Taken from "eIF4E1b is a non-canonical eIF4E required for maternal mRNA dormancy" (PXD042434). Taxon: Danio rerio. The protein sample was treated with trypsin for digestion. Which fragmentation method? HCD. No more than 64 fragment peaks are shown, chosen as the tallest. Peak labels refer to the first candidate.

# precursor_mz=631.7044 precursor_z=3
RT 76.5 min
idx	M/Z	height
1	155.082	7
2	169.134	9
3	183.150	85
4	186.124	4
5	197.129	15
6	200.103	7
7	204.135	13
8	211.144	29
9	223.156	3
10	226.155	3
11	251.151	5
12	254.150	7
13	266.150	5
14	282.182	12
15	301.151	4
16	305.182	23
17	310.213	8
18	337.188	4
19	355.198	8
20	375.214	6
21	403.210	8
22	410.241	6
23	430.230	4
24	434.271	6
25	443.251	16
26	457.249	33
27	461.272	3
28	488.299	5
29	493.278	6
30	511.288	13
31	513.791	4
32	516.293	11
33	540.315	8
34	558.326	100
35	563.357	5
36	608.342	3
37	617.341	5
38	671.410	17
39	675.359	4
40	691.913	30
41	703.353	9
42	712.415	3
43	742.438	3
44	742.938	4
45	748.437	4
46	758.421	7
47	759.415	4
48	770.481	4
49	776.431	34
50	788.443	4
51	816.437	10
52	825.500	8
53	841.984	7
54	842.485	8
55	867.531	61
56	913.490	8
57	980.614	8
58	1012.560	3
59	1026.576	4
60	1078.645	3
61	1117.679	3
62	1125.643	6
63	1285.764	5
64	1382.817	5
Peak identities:
mz,ion
558.33,y6
183.15,a2
867.53,y9
776.43,b8
457.25,b9(2+)
691.91,y14(2+)
211.14,b2
305.18,y3
671.41,y7
197.13,internal PV
204.14,y2
511.29,b5
282.18,b3
516.29,internal PPAHL
169.13,internal PV-28
842.49,y17(2+)+i
310.21,internal LPV
913.49,b9
403.21,internal PPAH
980.61,y10
540.32,y6-18
355.20,internal PGVT
200.10,internal AQ
254.15,internal PGV
758.42,b8-18
155.08,internal PG
841.98,y17(2+)
410.24,b4
434.27,y9(2+)
493.28,b5-18
563.36,internal PVIPGV
266.15,internal PPA
1382.82,y14
251.15,internal HL
1285.76,y13
186.12,y2-18
513.79,b10(2+)
742.94,y15(2+)+i
770.48,y8
301.15,internal AQT
1026.58,b10
748.44,a8
608.34,b6
223.16,internal HL-28
742.44,y15(2+)
461.27,y5
1117.68,y11
Match: PIAQTPPAHLPVIPGVTGK - 0.99
Monoisotopic mass: 1892.0884 Da; Precursor mass error: +1.6 ppm; Matched intensity: 87%; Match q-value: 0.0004; Source protein: Eukaryotic translation initiation factor 4E-binding protein 2 (eif4ebp2, Q6NYL2); Location: 62-80; Organism: Danio rerio; Precursor neutral mass: 1892.091 Da; Termini: one end was not made by the enzyme; Residues the ladder does not order: P1-I2, P7-A8, G15-V16, G18-K19